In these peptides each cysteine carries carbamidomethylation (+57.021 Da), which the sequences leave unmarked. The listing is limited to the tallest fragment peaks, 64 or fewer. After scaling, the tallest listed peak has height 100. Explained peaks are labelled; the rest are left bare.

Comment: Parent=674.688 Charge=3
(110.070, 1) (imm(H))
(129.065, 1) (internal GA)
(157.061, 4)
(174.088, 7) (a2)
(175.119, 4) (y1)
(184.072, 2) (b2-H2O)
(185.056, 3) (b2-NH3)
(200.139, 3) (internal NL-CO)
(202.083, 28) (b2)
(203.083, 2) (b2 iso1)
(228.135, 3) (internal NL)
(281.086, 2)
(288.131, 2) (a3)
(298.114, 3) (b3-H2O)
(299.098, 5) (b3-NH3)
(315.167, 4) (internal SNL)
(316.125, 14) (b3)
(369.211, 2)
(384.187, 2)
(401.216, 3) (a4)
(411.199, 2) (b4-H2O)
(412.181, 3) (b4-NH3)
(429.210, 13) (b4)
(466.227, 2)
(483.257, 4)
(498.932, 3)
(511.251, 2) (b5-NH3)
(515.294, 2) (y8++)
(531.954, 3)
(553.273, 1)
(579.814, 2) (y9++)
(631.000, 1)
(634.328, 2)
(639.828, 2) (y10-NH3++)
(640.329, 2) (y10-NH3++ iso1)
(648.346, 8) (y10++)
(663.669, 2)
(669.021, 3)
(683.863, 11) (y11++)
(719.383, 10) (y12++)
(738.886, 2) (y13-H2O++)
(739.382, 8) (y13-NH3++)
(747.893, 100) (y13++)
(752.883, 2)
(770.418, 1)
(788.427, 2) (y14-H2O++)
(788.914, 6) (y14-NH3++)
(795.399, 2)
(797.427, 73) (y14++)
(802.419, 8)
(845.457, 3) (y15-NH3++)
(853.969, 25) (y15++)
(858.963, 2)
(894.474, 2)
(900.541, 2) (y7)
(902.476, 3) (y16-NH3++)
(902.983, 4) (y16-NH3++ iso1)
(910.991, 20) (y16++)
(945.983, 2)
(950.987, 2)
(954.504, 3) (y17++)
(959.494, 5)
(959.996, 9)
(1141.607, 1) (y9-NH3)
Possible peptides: {"NSNLVGAAHEELQQSRIR": "secure"}
Modifications: none; Monoisotopic mass: 2021.0402 Da; Intensity explained: 86%; Backbone bonds with an ion: 12 of 17; Taxon: Homo sapiens

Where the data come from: The sample comes from Homo sapiens. Proteins were subjected to digestion with trypsin. Fragmentation used: HCD.